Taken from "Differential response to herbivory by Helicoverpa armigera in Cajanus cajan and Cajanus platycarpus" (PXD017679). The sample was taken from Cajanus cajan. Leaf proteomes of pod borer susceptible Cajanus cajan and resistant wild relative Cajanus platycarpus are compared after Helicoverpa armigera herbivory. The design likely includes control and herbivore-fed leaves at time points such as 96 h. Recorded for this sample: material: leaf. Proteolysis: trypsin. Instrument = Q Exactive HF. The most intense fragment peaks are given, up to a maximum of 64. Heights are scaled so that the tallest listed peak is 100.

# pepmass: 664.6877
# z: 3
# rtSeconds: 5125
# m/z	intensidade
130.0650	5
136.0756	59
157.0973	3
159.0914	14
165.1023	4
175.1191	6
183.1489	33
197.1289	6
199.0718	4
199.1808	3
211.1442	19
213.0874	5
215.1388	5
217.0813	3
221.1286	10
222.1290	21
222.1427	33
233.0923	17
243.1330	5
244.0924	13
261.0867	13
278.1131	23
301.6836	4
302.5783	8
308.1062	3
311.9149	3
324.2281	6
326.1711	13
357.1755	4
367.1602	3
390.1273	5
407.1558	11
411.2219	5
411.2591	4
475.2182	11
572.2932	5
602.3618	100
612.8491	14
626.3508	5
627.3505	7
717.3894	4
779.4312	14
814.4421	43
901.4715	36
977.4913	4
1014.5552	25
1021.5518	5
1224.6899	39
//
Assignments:
136.0756 → imm Y
175.1191 → y_1
183.1489 → internal-PI-CO
197.1289 → internal-IT-H2O
211.1442 → internal-PI
213.0874 → internal-PD
215.1388 → internal-IT
243.1330 → internal-EI
244.0924 → internal-NE
261.0867 → b_2-NH3
278.1131 → b_2
301.6836 → y_5^2
324.2281 → internal-PIL
357.1755 → internal-NEI
390.1273 → b_3-NH3
407.1558 → b_3
411.2591 → internal-PILS
602.3618 → y_5
612.8491 → y_11^2
717.3894 → y_6
814.4421 → y_7
901.4715 → y_8
1014.5552 → y_9
1224.6899 → y_11
Best hit: YNEITFPILSPDPTTKR (high, 99%)
Elemental formula: C91H142N22O28; Theoretical neutral mass: 1991.0364 Da; Error: +2.4 ppm; Share of listed intensity explained: 70%; Cleavages seen: 9 of 16; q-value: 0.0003; Protein: Cytochrome f (petA, A0A1D8DAS4); Residues: 158-174; Residues whose order the peaks leave open: Y1-N2, I4-F6, P7-I8, P13-K16